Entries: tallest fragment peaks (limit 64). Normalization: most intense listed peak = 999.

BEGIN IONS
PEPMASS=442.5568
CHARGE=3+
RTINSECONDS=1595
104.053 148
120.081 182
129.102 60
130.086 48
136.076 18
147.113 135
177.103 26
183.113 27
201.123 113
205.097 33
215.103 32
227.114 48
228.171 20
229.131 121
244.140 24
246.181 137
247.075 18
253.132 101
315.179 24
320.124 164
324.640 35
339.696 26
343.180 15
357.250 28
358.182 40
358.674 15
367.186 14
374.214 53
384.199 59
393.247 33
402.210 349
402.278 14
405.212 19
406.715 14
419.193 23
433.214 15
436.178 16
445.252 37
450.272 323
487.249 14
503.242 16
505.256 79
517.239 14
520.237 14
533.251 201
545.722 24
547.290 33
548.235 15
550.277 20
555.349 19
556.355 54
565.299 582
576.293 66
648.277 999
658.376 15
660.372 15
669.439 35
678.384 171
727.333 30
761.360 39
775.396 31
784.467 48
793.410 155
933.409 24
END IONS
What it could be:
  SRASMDLDGFVK [confident, 99%]
Elemental formula: C56H92N16O19S | Mass error: +3.0 ppm | Source protein: Dihydrolipoyl dehydrogenase (Celly_3023, F0RCV8) | Protein positions: 408-419
Peak annotations: {"y1": 147.113, "y2": 246.181, "y3": 393.247, "y4": 450.272, "y5": 565.299, "y6": 678.384, "y6(2+)": 339.696, "y7": 793.410, "b2": 244.140, "b3": 315.179, "b4": 402.210, "b5": 533.251, "b6": 648.277, "b6(2+)": 324.640, "b7": 761.360, "b9": 933.409, "y1-H2O": 129.102, "y1-NH3": 130.086, "y2-H2O": 228.171, "y5-H2O": 547.290, "y6-H2O": 660.372, "y7-H2O": 775.396, "b2-NH3": 227.114, "b4-H2O": 384.199, "a4": 374.214, "a5": 505.256, "int GF-CO": 177.103, "int GF": 205.097, "int MD": 247.075, "int DGF": 320.124, "int DGFV": 419.193, "imm(M)": 104.053, "imm(F)": 120.081}

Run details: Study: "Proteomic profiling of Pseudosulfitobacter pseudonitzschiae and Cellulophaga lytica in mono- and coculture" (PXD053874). Species in the dataset: Cellulophaga lytica and Pseudosulfitobacter pseudonitzschiae. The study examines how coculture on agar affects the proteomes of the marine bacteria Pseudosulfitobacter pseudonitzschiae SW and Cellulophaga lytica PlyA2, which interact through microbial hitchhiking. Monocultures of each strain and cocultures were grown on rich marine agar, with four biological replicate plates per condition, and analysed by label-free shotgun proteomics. Experimental condition: material: cells from agar colonies; medium: RMAR agar (1.2% agar). The peptides result from digestion with trypsin. The spectra come from Orbitrap Exploris 480, and fragmentation was by HCD.